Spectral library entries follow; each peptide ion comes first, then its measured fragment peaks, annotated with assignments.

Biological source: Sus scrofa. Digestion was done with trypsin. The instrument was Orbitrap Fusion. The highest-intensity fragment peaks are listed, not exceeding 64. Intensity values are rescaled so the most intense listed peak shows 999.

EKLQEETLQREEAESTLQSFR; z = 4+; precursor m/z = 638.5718
173.460 28,
173.470 223,
173.506 33,
175.118 62 = y1,
187.144 41,
240.134 79 = b2-18,
242.150 42 = internal LQ,
260.137 48 = y4-18^2,
322.187 61 = y2,
325.685 68 = y5^2,
371.229 35 = b3,
409.219 421 = y3,
519.268 77 = y4-18,
520.255 132 = y4-17,
537.278 999 = y4,
539.432 35,
539.683 35,
616.767 27,
622.637 29,
625.313 43,
625.565 64,
625.815 44,
628.332 38 = b5,
628.973 32,
629.568 33,
629.812 61,
630.069 55,
633.340 29 = y5-17,
644.989 29,
645.329 51,
650.363 352 = y5,
651.000 59,
651.669 31,
693.360 35,
739.365 29 = b6-18,
743.337 34,
748.371 52 = b12-18^2,
751.410 99 = y6,
757.378 169 = b6,
783.891 91 = b13-18^2,
790.884 32 = y13^2,
791.387 40 = y13^2 13C,
792.897 213 = b13^2,
802.418 37,
838.441 119 = y7,
840.418 61 = b7-18,
848.416 108 = b14-18^2,
857.419 268 = b14^2,
874.427 28,
882.923 48,
891.929 210 = b15-18^2,
900.935 91 = b15^2,
920.442 41,
924.442 41,
928.956 28,
929.453 42,
933.447 171,
937.966 28,
942.453 259 = b16-18^2,
951.460 89 = b16^2,
951.958 141 = b16^2 13C,
999.498 42,
1008.997 32,
1215.547 34
Conf.: confident, 99%

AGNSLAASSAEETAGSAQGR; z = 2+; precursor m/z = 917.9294
173.227 33,
173.374 49,
173.429 84,
173.548 54,
217.253 39,
232.142 83 = y2,
283.741 44,
285.119 53,
311.174 61,
312.131 88 = b4-18,
325.188 40,
329.935 45,
330.144 116 = b4,
355.160 43,
360.202 61 = y3,
380.191 54,
397.218 60,
398.208 72,
401.179 73,
408.190 56,
415.236 100,
425.215 63 = b5-18,
426.204 82 = b5-17,
431.237 73 = y4,
451.233 91,
469.245 119,
496.255 108 = b6-18,
497.242 146 = b6-17,
509.998 55,
514.268 118 = b6,
518.268 57 = y5,
540.281 48,
550.261 67,
568.277 169 = b7-17,
575.295 237 = y6,
585.305 51 = b7,
646.327 134 = y7,
726.947 48,
747.378 264 = y8,
759.369 92 = b9,
864.417 52,
876.425 189 = y9,
908.935 54 = parent-18^2,
1005.470 317 = y10,
1006.461 118,
1076.504 398 = y11,
1163.537 564 = y12,
1214.525 60,
1232.559 72 = y13-18,
1250.571 999 = y13,
1303.590 56 = y14-18,
1304.579 58 = y14-17,
1321.608 801 = y14,
1374.641 101 = y15-18,
1392.644 800 = y15,
1505.709 87
Conf.: confident, 99%

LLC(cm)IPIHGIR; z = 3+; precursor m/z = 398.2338
110.071 52 = H immonium,
116.566 33,
119.957 35,
129.102 84,
147.112 78,
167.333 38,
173.459 236,
173.467 327,
175.118 60 = y1,
183.149 252 = internal IP-28,
199.180 413 = a2,
201.229 44,
211.144 114 = internal IP,
227.176 99 = b2,
241.645 189 = y4^2,
244.168 67,
247.111 627 = internal LC(cm)-28,
251.151 150 = internal IH,
260.197 69,
263.175 69,
275.106 233 = internal LC(cm),
298.186 64 = y5^2,
301.190 64,
342.184 147,
345.228 120 = y3,
346.714 531 = y6^2,
365.193 300,
391.237 74,
393.188 64,
478.278 280,
482.284 366 = y4,
525.342 57,
569.301 51,
595.371 77 = y5,
601.378 206,
692.422 999 = y6,
1079.793 52
Conf.: confident, 99%

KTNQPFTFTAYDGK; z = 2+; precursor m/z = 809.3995
136.075 55 = Y immonium,
147.112 66 = y1,
173.426 61,
173.504 133,
175.119 59,
186.123 70 = y2-18,
204.134 327 = y2,
212.139 65 = b2-18,
243.109 62 = internal NQ,
283.138 56,
309.154 82,
319.160 168 = y3,
409.223 58,
438.203 60,
455.227 135 = b4-17,
472.253 86 = b4,
482.223 158 = y4,
553.262 99 = y5,
559.304 73,
568.794 65 = b10^2,
637.826 96,
643.841 181,
654.310 114 = y6,
666.762 94,
670.705 58,
675.776 118,
688.788 74,
696.302 58,
747.864 74,
777.365 75,
782.395 80,
782.881 74,
791.389 87,
800.390 254 = parent-18^2,
800.891 349 = parent-17^2,
801.383 277 = y7,
835.401 59,
858.943 57,
859.432 116,
880.456 73,
887.437 63,
902.421 146 = y8,
915.071 73,
915.415 86,
915.746 68,
937.475 109,
943.433 71,
999.490 75,
1037.522 207,
1049.491 81 = y9,
1076.514 63,
1128.514 78,
1136.573 144 = b10,
1146.544 999 = y10,
1175.590 70,
1192.617 85,
1257.587 109 = y11-17,
1286.668 110,
1299.604 83,
1301.616 58,
1388.645 126 = y12,
1414.656 203 = b12,
1489.696 174 = y13,
1541.183 62
Conf.: confident, 99%